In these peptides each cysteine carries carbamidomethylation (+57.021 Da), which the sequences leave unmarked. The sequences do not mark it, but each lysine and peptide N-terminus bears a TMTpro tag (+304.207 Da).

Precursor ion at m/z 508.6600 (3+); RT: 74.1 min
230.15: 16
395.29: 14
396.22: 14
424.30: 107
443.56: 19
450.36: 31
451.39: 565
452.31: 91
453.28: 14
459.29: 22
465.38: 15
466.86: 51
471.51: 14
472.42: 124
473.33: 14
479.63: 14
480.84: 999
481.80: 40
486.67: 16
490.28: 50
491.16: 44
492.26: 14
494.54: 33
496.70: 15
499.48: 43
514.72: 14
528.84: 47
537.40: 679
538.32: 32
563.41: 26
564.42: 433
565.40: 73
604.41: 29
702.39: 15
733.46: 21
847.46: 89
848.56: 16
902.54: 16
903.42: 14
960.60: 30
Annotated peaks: [(424.30, "b5++"), (451.39, "y1+"), (452.31, "y1+ M+1"), (480.84, "b6++"), (537.40, "b7++"), (564.42, "y2+"), (565.40, "y2+ M+1"), (604.41, "b3+"), (733.46, "b4+"), (847.46, "b5+"), (848.56, "b5+ M+1"), (960.60, "b6+")]
Match: SVLENLIK
Est. probability: 99%
Close rivals: n/a
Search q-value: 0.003
From protein: Unconventional myosin-Vb (MYO5B, Q9ULV0)
Protein positions: 727-734
Taxon: Homo sapiens

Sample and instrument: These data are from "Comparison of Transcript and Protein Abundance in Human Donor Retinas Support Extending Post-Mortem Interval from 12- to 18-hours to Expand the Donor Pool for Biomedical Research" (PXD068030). The analysed material came from Homo sapiens. Digest: trypsin. Fragmentation was carried out by CID, with Orbitrap Eclipse as the instrument. Low-resolution MS/MS; allow 0.5 m/z on fragment masses.